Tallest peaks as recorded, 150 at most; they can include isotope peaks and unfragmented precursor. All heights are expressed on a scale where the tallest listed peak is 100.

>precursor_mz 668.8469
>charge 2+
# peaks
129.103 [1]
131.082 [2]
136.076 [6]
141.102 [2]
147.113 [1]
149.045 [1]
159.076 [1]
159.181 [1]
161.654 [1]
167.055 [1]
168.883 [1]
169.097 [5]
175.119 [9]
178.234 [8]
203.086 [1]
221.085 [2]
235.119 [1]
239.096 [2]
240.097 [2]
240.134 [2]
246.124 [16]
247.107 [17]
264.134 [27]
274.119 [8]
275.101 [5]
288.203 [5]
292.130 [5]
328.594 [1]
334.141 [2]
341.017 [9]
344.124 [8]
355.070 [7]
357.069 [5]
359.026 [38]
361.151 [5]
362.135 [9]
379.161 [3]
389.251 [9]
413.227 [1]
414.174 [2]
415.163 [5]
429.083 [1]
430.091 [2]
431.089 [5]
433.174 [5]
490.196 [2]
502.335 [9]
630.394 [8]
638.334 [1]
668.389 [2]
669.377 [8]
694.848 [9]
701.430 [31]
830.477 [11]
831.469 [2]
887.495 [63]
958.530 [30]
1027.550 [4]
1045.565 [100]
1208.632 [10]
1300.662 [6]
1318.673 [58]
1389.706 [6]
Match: QYSAGEAQLTLR, 99%
Molecular formula: C57H93N17O20
Calculated mass: 1335.6783 Da
Precursor error: +0.7 ppm
Bond coverage: 11 of 11
Protein match: Bifunctional purine biosynthesis protein ATIC (LOC113500912, A0A7E5WBW0)
Stretches of unproven order: none
Ions assigned: 131.082 internal-SA-CO; 136.076 Imm-Y; 159.076 internal-SA; 175.119 y(1); 264.134 a(2); 274.119 b(2)-H2O; 275.101 b(2)-NH3; 288.203 y(2); 292.130 b(2); 361.151 b(3)-H2O; 362.135 b(3)-NH3; 379.161 b(3); 389.251 y(3); 433.174 b(4)-NH3; 490.196 b(5)-NH3; 502.335 y(4); 630.394 y(5); 701.430 y(6); 830.477 y(7); 887.495 y(8); 958.530 y(9); 1027.550 y(10)-H2O; 1045.565 y(10); 1208.632 y(11)

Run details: Organisms in this study: Spodoptera frugiperda and Trichoplusia ni. Digestion enzyme: trypsin. Multiply charged fragments may be listed at their singly charged m/z, since the data were charge-deconvoluted.